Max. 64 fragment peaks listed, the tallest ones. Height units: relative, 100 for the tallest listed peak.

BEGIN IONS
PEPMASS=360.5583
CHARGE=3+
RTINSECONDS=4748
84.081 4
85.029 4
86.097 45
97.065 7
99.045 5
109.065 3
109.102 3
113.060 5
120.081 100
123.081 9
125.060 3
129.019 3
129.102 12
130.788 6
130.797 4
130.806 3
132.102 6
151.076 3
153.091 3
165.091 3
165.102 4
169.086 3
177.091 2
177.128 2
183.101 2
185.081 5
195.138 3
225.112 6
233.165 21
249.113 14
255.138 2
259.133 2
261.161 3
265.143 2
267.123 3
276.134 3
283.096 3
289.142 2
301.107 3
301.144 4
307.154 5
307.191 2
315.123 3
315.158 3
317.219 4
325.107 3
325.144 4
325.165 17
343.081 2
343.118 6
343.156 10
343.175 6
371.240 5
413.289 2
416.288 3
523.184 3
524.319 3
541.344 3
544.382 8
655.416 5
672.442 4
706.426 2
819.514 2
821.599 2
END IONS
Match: FLFQKVGKL [more likely than not, 80%]; or FIFQKVGKL [less likely, 20%]
Neutral mass: 1078.653 Da
Annotated peaks (best match):
y1 +L	132.102
y3 +GK	317.219
y4 +V	416.288
y5 +K	544.382
y6 +Q	672.442
y7 +F	819.514
b2 +FL	261.161
y6-NH3	655.416
a2	233.165
int(FQ)	276.134
int(KVGK)	413.289
K-NH3 immonium	84.081
L/I immonium	86.097
F immonium	120.081

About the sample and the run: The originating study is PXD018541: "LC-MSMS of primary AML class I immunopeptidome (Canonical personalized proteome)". The biological material was derived from Homo sapiens. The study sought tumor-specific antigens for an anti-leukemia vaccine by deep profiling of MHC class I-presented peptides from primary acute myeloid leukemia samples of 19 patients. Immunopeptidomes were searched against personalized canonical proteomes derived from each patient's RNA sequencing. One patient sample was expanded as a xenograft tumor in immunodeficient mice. The sample: material: leukemic blasts; clinical group: acute myeloid leukemia; extract: MHC class I peptides. These are peptides measured without any protease digest. Measurements were performed with Q Exactive HF as the instrument.